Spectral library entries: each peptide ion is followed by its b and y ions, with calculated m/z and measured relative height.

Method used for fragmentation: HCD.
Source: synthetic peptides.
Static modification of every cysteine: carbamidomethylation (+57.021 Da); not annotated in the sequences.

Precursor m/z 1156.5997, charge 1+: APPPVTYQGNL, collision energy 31
169.10	190	b_2
266.15	160	b_3
363.20	40	b_4
462.27	120	b_5
563.32	80	b_6
695.34	30	y_6
726.38	90	b_7
854.44	140	b_8
891.46	110	y_8
911.46	50	b_9
988.51	999	y_9
1025.51	50	b_10
1085.56	450	y_10

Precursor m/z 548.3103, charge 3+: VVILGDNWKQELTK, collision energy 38
147.11	360	y_1
199.14	999	b_2
248.16	529	y_2
312.23	100	b_3
361.24	180	y_3
373.72	20	y_6^2+
466.76	60	y_7^2+
490.29	160	y_4
523.79	150	y_8^2+
581.30	100	y_9^2+
609.81	480	y_10^2+
618.35	290	y_5
666.35	450	y_11^2+
722.89	110	y_12^2+
746.44	340	y_6
932.52	140	y_7
1046.56	80	y_8
1161.59	40	y_9
1218.61	250	y_10
1331.70	70	y_11

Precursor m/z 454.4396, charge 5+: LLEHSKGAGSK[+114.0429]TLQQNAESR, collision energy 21
175.12	40	y_1
227.18	80	b_2
231.62	100	y_4^2+
262.15	759	y_2
288.64	30	y_5^2+
352.67	30	y_6^2+
356.22	10	b_3
383.22	40	b_7^2+
391.19	999	y_3
408.22	120	b_11^3+
416.70	60	y_7^2+
418.73	20	b_8^2+
430.22	30	y_10^3+
441.91	170	b_12^3+
447.25	20	b_9^2+
462.23	470	y_4
473.24	60	y_8^2+
479.60	280	b_13^3+
490.76	30	b_10^2+
522.29	310	b_14^3+
523.76	30	y_9^2+
564.97	260	b_15^3+
576.27	300	y_5
580.31	30	b_5
592.64	30	y_16^3+
602.99	340	b_16^3+
611.83	60	b_11^2+
626.67	60	b_17^3+
662.35	90	b_12^2+
704.33	90	y_6
718.90	110	b_13^2+
782.93	90	b_14^2+
832.39	20	y_7
846.96	40	b_15^2+

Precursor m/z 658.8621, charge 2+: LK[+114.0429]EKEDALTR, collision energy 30
175.12	130	y_1
276.17	80	y_2
356.23	170	b_2
389.25	50	y_3
460.29	320	y_4
485.27	180	b_3
575.31	100	y_5
602.32	699	y_9^2+
704.36	330	y_6
742.41	70	b_5
832.45	370	y_7
857.44	230	b_6
961.49	999	y_8
1041.56	60	b_8

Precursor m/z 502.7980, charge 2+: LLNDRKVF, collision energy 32
166.09	120	y_1
227.18	140	b_2
265.15	40	y_2
370.72	30	b_6^2+
389.71	130	y_6^2+
420.26	320	b_7^2+
446.26	480	y_7^2+
456.25	20	b_4
549.35	120	y_4
612.35	30	b_5
664.38	100	y_5
740.44	250	b_6
778.42	999	y_6
839.51	60	b_7
891.50	300	y_7

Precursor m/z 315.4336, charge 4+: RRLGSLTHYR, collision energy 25
157.11	40	b_2^2+
175.12	150	y_1
238.12	330	y_3^2+
242.16	20	b_4^2+
285.68	370	b_5^2+
288.65	60	y_4^2+
307.85	50	b_8^3+
338.18	999	y_2
342.22	350	b_6^2+
345.19	20	y_5^2+
368.21	50	y_9^3+
388.71	30	y_6^2+
392.74	490	b_7^2+
417.22	60	y_7^2+
461.27	50	b_8^2+
473.76	20	y_8^2+
475.24	470	y_3
570.35	10	b_5
576.29	100	y_4
683.43	20	b_6

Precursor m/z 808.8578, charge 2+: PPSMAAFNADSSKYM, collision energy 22
313.12	182	y_2
615.28	182	y_5
734.33	999	b_14^2+
760.33	182	y_14^2+
1002.43	182	b_10
1176.50	182	b_12
1304.59	182	b_13

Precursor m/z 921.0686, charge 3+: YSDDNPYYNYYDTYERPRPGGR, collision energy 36
175.12	476	y_1
251.10	476	b_2
320.19	238	y_6^2+
366.13	202	b_3
386.21	725	y_4
398.24	285	y_7^2+
481.16	511	b_4
594.82	999	y_10^2+
595.20	166	b_5
639.37	321	y_6
652.33	202	y_11^2+
733.86	166	y_12^2+
815.39	214	y_13^2+
872.41	416	y_14^2+
953.95	606	y_15^2+
1035.48	404	y_16^2+
1084.00	738	y_17^2+
1188.62	202	y_10

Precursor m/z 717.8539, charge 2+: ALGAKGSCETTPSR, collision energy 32
175.12	50	y_1
185.13	90	b_2
242.15	330	b_3
313.19	140	b_4
359.20	150	y_3
441.28	40	b_5
460.25	70	y_4
498.30	70	b_6
561.30	80	y_5
561.76	410	y_10^2+
585.34	30	b_7
597.28	120	y_11^2+
625.79	470	y_12^2+
682.34	180	y_13^2+
690.34	50	y_6
850.37	110	y_7
874.41	10	b_9
937.40	180	y_8
994.43	999	y_9
1076.50	40	b_11
1122.52	270	y_10
1193.56	40	y_11
1250.58	170	y_12

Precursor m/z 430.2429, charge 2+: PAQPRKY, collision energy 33
169.10	260	b_2
182.08	30	y_1
297.16	160	b_3
310.18	50	y_2
339.71	20	b_6^2+
381.72	30	y_6^2+
466.28	40	y_3
563.33	829	y_4
691.39	519	y_5
762.43	999	y_6

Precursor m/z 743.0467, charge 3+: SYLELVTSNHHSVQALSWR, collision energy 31
175.12	222	y_1
251.10	710	b_2
361.20	89	y_2
364.19	222	b_3
448.23	67	y_3
493.23	244	b_4
542.29	111	y_9^2+
561.31	67	y_4
667.84	89	y_11^2+
711.36	222	y_12^2+
734.36	89	b_13^2+
760.41	244	y_6
761.88	999	y_13^2+
806.43	244	b_7
811.41	733	y_14^2+
867.96	644	y_15^2+
932.48	733	y_16^2+
946.51	466	y_8
989.02	621	y_17^2+
1083.57	444	y_9